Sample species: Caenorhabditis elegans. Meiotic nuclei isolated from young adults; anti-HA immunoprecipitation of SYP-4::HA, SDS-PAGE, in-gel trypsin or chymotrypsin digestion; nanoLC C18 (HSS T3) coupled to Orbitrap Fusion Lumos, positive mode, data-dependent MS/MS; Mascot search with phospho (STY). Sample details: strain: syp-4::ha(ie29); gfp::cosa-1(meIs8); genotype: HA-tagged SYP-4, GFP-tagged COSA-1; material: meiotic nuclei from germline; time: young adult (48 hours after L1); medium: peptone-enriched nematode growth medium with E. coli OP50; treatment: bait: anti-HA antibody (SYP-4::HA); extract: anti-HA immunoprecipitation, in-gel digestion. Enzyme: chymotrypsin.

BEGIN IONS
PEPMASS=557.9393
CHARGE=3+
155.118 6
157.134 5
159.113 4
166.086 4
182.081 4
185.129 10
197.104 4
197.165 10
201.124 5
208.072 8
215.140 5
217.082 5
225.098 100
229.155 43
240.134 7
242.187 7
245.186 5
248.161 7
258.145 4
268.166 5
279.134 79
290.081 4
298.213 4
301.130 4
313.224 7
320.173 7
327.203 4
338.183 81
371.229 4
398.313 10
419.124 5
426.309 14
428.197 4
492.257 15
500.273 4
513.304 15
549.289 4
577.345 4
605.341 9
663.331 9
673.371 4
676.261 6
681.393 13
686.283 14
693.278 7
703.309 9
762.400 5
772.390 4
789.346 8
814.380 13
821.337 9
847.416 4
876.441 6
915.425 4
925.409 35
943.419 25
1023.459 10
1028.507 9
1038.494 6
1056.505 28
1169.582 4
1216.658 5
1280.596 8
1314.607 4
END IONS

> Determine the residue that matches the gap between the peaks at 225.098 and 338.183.
The gap is 113.085, which matches leucine or isoleucine (L/I), residue mass 113.084.

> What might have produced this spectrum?
* SHIPGIC(+57.02)EEKEIPY | 99%

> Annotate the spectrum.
{"182.081": "y1", "197.104": "a2", "225.098": "b2", "240.134": "int. EK-18", "258.145": "int. EK", "268.166": "int. IPG", "279.134": "y2", "290.081": "int. C(+57.02)E", "320.173": "b3-18", "338.183": "b3", "371.229": "int. KEI", "419.124": "int. C(+57.02)EE", "428.197": "int. PGIC(+57.02)", "492.257": "b5", "500.273": "int. EKEI", "577.345": "a6", "605.341": "b6", "686.283": "int. PGIC(+57.02)EE", "1023.459": "b9", "1280.596": "b11"}

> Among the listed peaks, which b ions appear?
b2, b3, b5, b6, b9 and b11.

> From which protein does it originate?
Putative H/ACA ribonucleoprotein complex subunit 2-like protein (Y48A6B.3, Q9XXD4), residues 101 to 114.